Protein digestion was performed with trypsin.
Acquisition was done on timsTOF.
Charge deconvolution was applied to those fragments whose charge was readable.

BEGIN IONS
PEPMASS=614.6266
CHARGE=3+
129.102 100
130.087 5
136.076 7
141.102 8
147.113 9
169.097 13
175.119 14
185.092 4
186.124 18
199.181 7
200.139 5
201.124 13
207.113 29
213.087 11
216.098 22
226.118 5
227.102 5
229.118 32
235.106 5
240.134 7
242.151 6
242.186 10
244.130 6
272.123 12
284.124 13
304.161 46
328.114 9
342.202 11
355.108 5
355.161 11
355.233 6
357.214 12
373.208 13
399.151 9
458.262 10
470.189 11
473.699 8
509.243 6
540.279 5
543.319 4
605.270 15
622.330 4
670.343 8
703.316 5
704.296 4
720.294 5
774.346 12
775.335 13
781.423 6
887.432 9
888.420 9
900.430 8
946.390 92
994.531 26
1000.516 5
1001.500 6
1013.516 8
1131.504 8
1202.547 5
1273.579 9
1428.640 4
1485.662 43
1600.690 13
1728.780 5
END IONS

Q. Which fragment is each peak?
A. 175.119 = y1, 304.161 = y2, 605.270 = y4, 720.294 = y5, 946.390 = y7, 473.699 = y7++, 1131.504 = y8, 1202.547 = y9, 1273.579 = y10, 1485.662 = y12, 1600.690 = y13, 1728.780 = y14, 242.186 = b2, 357.214 = b3, 284.124 = PDA internal, 328.114 = DPD internal, 355.161 = PDAA internal, 399.151 = DPDA internal, 540.279 = PDAAK[+57.0215] internal

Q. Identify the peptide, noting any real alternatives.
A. IKDPDAAK[+57.0215]PEDWDER (90%)